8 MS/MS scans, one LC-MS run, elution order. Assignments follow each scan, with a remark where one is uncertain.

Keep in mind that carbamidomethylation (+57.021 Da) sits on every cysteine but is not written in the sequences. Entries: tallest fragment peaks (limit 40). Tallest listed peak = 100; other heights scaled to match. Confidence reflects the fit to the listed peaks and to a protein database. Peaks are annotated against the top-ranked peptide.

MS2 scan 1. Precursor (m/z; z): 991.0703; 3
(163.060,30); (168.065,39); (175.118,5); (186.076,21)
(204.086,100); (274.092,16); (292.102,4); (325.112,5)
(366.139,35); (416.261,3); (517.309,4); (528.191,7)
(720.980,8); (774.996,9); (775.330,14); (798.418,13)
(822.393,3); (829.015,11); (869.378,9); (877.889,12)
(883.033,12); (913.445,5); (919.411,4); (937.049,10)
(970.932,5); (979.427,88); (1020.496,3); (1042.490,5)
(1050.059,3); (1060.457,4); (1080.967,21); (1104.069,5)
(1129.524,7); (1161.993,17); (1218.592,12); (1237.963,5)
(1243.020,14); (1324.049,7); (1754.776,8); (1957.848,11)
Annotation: ox HexNAc-2H2O = 168.065, y1 = 175.118, ox HexNAc-H2O = 186.076, ox HexNAc = 204.086, ox HexHexNAc = 366.139, y3 = 416.261, y4 = 517.309, ox Hex2HexNAc = 528.191, Y2^3 = 720.980, Y3^3 = 774.996, Y3^3+i = 775.330, y7 = 798.418, Y4^3 = 829.015, Y0^2 = 877.889, Y5^3 = 883.033, y8 = 913.445, Y1^2 = 979.427, y9 = 1042.490, Y2^2 = 1080.967, y10 = 1129.524, Y3^2 = 1161.993, Y4^2 = 1243.020, Y5^2 = 1324.049, Y0 = 1754.776, Y1 = 1957.848
ID: GYYNQSEDGSHTLQR with an N-glycan of about 1216 Da, composition not settled, strong, 90%

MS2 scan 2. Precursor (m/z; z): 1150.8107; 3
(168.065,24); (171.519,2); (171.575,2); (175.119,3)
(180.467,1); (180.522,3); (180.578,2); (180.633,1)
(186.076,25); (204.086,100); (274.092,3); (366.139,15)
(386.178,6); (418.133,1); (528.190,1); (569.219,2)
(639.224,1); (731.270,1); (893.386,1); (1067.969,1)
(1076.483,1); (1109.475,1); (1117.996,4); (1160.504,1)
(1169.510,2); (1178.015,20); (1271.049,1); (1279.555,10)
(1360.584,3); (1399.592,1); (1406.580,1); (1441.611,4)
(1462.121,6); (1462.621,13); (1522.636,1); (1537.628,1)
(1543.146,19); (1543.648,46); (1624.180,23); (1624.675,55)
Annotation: ox HexNAc-2H2O = 168.065, y1 = 175.119, ox HexNAc-H2O = 186.076, ox HexNAc = 204.086, ox HexHexNAc = 366.139, b3 = 386.178, ox Hex2HexNAc = 528.190, b8 = 893.386, Y0^2 = 1076.483, Y1^2 = 1178.015, Y2^2 = 1279.555, Y3^2 = 1360.584, b12-NH3 = 1406.580, Y4^2 = 1441.611, Y5^2 = 1522.636, b13 = 1537.628
ID: RNDAGSYECEIQNPASAN(HexNAc4Hex3)R, strong, 90%
PTMs: an N-glycan of composition HexNAc4Hex3 on N18
Explained intensity: 53%
Stretches of unproven order: R1-D3, A4-E8, C9-N13, P14-N18

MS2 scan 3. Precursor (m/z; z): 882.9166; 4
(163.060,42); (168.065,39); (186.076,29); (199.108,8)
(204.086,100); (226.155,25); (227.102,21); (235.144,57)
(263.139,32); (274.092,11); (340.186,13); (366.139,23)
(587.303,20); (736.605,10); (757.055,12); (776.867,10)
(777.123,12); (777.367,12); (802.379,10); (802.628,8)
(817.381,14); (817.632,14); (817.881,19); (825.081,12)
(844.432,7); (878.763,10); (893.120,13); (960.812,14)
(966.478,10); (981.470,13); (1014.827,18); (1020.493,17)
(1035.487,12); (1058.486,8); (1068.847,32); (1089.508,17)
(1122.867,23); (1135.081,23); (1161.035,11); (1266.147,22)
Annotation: none made
ID: no reliable match

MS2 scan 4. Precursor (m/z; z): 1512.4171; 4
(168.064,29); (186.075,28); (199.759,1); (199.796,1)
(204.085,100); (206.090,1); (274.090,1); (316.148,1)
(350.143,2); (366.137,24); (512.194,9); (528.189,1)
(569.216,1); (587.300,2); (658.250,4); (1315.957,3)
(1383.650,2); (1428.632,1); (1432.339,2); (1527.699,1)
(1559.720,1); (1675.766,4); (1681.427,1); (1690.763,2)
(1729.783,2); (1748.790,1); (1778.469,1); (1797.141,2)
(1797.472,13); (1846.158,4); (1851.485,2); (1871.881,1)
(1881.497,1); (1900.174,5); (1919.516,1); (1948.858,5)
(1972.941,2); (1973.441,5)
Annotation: none made
ID: unidentified

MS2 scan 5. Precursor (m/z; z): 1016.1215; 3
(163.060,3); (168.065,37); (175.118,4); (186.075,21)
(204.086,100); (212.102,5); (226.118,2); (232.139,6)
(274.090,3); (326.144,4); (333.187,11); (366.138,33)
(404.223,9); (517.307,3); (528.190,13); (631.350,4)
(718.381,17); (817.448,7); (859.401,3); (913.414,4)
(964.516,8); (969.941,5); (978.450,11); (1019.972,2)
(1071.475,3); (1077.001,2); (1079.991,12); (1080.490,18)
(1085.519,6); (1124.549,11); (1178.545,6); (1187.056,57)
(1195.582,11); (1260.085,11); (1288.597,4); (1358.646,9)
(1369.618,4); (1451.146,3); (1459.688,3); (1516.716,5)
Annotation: ox HexNAc-2H2O = 168.065, y1 = 175.118, ox HexNAc-H2O = 186.075, ox HexNAc = 204.086, internal PN = 212.102, y2 = 232.139, internal PNN = 326.144, y3 = 333.187, ox HexHexNAc = 366.138, y4 = 404.223, y5 = 517.307, ox Hex2HexNAc = 528.190, y6 = 631.350, y7 = 718.381, y8 = 817.448, Y2^3 = 859.401, Y3^3 = 913.414, y9 = 964.516, y18-NH3^2 = 969.941, y18^2 = 978.450, y19-H2O^2 = 1019.972, Y0^2 = 1085.519, y10 = 1124.549, Y1^2 = 1187.056, y11 = 1195.582, Y1+Fuc^2 = 1260.085, Y2^2 = 1288.597, y12 = 1358.646, Y3^2 = 1369.618, y13 = 1459.688, y14 = 1516.716
ID: ITPNNN(HexNAc2Hex2Fuc1)GTYACFVSNLATGR, strong, 90%
PTMs: an N-glycan of composition HexNAc2Hex2Fuc1 on N6
Explained intensity: 89%
Stretches of unproven order: I1-T2, P3-N6

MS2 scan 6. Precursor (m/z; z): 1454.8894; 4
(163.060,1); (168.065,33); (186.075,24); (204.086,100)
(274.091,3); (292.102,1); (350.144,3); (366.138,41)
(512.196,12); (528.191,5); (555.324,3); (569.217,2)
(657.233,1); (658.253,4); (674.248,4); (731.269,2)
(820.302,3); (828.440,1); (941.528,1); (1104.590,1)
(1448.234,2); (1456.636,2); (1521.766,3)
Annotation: none made
ID: no confident match

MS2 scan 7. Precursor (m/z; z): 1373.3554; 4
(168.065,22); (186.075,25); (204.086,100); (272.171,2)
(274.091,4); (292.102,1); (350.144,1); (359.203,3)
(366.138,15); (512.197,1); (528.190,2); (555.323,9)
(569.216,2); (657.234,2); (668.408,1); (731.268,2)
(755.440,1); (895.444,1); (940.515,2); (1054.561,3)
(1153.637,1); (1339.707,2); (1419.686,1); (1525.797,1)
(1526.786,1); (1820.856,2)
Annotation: none made
ID: no reliable match

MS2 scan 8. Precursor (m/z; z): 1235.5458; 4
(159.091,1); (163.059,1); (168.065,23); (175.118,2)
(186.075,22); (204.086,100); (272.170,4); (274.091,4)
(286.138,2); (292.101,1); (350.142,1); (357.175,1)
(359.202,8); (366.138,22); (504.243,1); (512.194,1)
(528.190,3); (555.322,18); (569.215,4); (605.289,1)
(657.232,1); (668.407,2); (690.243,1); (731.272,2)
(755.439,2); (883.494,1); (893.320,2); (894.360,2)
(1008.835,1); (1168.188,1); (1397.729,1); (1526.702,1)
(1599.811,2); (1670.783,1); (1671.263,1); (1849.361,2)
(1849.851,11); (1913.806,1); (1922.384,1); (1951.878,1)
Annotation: Imm-W = 159.091, ox HexNAc-2H2O = 168.065, y1 = 175.118, ox HexNAc-H2O = 186.075, ox HexNAc = 204.086, y2 = 272.170, b3 = 286.138, b4 = 357.175, y3 = 359.202, ox HexHexNAc = 366.138, b5 = 504.243, ox HexHexNAcFuc = 512.194, ox Hex2HexNAc = 528.190, y5 = 555.322, b6 = 605.289, y6 = 668.407, y7 = 755.439, y8 = 883.494, b8 = 894.360, Y1^2 = 1849.361, Y1+Fuc^2 = 1922.384
ID: DAVAFTCEPETQDATYLWWVNNQSLPVSPR, glycosylated (about 1445 Da of glycan, composition uncertain), strong, 90%

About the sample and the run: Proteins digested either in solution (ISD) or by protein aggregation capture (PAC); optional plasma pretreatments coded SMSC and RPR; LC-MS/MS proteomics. Enzyme: trypsin. For these spectra the fragmentation method was HCD.